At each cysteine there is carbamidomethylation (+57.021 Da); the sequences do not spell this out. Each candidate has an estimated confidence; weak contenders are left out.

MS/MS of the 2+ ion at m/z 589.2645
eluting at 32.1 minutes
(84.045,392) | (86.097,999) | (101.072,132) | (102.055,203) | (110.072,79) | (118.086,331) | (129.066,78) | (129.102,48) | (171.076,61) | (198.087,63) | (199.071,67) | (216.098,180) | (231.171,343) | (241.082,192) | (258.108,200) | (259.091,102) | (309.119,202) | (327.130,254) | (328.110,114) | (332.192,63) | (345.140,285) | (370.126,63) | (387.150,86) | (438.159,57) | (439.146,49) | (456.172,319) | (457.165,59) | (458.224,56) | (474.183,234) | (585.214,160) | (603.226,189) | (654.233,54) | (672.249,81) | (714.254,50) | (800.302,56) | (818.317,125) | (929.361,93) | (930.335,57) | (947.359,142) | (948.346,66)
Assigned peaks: imm(E-H2O) = 84.045, imm(L/I) = 86.097, imm(Q) = 101.072, a1 = 102.055, y1 = 118.086, int. SQ-H2O = 198.087, b2-H2O = 199.071, int. SQ = 216.098, y2 = 231.171, int. EE-H2O = 241.082, int. QE = 258.108, int. EE = 259.091, b3-H2O = 327.130, b3-NH3 = 328.110, b3 = 345.140, int. QEE = 387.150, b4-H2O = 456.172, int. SQEL = 458.224, b4 = 474.183, b5-H2O = 585.214, b5 = 603.226, b6-H2O = 672.249, b7-H2O = 800.302, b7 = 818.317, b8-NH3 = 930.335, b8 = 947.359
Candidate: ESQEESQELV (prob. 99%)
Calculated monoisotopic mass: 1176.5146 Da | Precursor mass error: -0.2 ppm

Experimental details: Conditions of this sample: organism: Helicobacter pylori. Proteins were cut into peptides with trypsin.